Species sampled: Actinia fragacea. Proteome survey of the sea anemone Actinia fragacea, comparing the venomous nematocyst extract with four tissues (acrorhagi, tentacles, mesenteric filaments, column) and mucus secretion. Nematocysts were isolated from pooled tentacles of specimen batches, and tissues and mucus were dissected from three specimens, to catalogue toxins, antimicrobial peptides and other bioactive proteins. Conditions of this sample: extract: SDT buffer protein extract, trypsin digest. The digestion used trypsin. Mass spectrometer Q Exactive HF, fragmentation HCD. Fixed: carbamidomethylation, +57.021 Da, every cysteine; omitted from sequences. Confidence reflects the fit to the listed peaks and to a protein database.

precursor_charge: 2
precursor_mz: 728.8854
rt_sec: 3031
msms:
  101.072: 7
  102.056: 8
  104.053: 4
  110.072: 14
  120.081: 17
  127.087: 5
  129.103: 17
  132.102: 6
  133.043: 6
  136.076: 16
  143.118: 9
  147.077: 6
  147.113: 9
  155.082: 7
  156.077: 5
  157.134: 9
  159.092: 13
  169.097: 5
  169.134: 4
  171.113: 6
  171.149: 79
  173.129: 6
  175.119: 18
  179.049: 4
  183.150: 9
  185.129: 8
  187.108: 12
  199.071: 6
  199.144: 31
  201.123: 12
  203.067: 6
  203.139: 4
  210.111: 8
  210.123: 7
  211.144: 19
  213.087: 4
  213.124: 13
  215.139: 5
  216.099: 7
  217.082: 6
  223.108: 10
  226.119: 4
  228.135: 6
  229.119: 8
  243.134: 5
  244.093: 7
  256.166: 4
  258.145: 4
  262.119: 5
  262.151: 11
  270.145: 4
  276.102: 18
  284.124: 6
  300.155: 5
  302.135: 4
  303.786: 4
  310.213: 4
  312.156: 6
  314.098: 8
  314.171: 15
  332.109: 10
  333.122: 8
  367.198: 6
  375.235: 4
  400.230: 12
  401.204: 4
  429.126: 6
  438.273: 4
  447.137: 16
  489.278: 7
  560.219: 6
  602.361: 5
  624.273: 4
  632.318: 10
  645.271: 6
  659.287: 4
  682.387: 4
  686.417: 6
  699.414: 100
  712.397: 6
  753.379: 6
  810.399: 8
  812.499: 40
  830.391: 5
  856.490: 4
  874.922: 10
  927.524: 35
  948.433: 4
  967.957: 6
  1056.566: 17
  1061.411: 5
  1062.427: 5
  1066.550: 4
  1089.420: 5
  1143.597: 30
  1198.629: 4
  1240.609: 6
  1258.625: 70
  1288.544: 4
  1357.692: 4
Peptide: VVDSEDLPLNISR (95%); alternatively VVDSEDIPLNLSR (5%)
Theoretical neutral mass: 1455.7569 Da
Error: -0.5 ppm
Bond coverage: 12 of 12
Order not fixed by the main ion series: none
Peak annotations for the leading candidate: 102.056 = imm(E) | 171.149 = a2 | 173.129 = internal-IS-CO | 175.119 = y1 | 183.150 = internal-LP-CO | 199.071 = internal-SE-H2O | 199.144 = b2 | 201.123 = internal-IS | 203.067 = internal-DS | 211.144 = internal-LP | 217.082 = internal-SE | 228.135 = internal-LN | 229.119 = internal-DL | 262.151 = y2 | 284.124 = internal-VDS-H2O | 302.135 = internal-VDS | 314.098 = internal-DSE-H2O | 314.171 = b3 | 332.109 = internal-DSE | 375.235 = y3 | 401.204 = b4 | 438.273 = internal-LPLN | 447.137 = internal-DSED | 489.278 = y4 | 602.361 = y5 | 645.271 = b6 | 682.387 = y6-NH3 | 699.414 = y6 | 812.499 = y7 | 927.524 = y8 | 1056.566 = y9 | 1143.597 = y10 | 1240.609 = y11-H2O | 1258.625 = y11 | 1357.692 = y12